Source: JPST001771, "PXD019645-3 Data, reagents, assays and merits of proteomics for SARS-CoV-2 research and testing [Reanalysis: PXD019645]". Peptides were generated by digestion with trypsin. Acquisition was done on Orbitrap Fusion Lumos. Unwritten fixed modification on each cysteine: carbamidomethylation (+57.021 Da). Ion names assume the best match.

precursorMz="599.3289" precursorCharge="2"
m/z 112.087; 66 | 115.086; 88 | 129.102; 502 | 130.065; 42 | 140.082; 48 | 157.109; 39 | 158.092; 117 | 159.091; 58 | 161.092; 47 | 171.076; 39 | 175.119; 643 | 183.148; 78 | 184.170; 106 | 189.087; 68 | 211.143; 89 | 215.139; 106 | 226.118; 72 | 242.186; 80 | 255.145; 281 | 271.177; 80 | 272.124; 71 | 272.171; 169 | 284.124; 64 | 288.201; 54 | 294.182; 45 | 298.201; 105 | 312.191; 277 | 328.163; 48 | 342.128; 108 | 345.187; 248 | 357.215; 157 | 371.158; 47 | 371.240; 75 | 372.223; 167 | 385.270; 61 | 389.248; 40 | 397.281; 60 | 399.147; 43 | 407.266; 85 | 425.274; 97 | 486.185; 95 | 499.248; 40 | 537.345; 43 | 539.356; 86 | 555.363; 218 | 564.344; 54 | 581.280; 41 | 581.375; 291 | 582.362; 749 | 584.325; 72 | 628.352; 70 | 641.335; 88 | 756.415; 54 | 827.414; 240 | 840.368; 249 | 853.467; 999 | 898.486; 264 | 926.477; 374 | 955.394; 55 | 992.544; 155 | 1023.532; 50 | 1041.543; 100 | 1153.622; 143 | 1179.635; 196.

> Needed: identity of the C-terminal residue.
R, that is, arginine.

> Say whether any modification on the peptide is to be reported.
No modifications to list.

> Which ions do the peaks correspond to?
112.087: R-NH3 immonium
157.109: y1-H2O+
158.092: y1-NH3+
159.091: W immonium
161.092: a2+
171.076: b2-H2O+
175.119: y1+
189.087: b2+
226.118: int PQ
255.145: y2-NH3+
272.171: y2+
328.163: b3-NH3+
345.187: b3+
371.240: y3+
628.352: y5+
641.335: b6+
756.415: y6+
827.414: b7+
853.467: y7+
898.486: a8+
926.477: b8+
992.544: y8-NH3+
1023.532: b9+

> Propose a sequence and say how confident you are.
STRPQAWVPR (firm, 99%)

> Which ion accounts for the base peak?
m/z 853.467 is labelled y7+, which refers to the last 7 residues (PQAWVPR), charge 1+.

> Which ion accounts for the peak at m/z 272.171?
The peak at m/z 272.171 belongs to y2+, i.e. the last 2 residues (PR), charge 1+.